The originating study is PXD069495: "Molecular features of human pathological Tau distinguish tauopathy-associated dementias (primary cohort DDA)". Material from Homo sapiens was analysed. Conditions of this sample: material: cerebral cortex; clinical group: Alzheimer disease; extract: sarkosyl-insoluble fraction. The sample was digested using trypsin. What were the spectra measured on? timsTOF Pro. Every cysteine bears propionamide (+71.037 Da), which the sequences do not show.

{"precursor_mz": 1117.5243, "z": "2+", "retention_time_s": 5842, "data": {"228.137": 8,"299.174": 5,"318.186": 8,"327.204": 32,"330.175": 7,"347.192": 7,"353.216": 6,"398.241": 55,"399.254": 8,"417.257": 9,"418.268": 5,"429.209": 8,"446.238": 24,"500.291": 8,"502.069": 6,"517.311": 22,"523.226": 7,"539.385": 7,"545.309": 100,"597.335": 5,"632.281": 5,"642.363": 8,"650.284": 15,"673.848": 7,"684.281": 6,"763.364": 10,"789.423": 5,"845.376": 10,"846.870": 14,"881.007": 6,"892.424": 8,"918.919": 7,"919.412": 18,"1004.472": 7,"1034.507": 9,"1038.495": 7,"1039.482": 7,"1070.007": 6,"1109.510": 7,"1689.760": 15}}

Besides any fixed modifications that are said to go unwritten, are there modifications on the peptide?
No, none to report.

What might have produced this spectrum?
VQVAFPFDEYFQIECEAK - 99%

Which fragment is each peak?
228.14 = b2 | 299.17 = internal QVA | 327.20 = b3 | 347.19 = y3 | 398.24 = b4 | 545.31 = b5 | 632.28 = y5-H2O | 642.36 = b6 | 650.28 = y5 | 763.36 = y6 | 789.42 = b7 | 845.38 = y13^2 | 918.92 = y14^2 | 1038.50 = y8 | 1689.76 = y13

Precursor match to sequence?
Since the calculated m/z is 1117.5274, the error works out to -2.7 ppm.

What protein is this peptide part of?
Neural cell adhesion molecule L1-like protein (CHL1, O00533), residues 43 to 60.

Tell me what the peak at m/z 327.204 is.
The peak at m/z 327.204 is the ion b3, which here means the first 3 residues (VQV), charge 1+.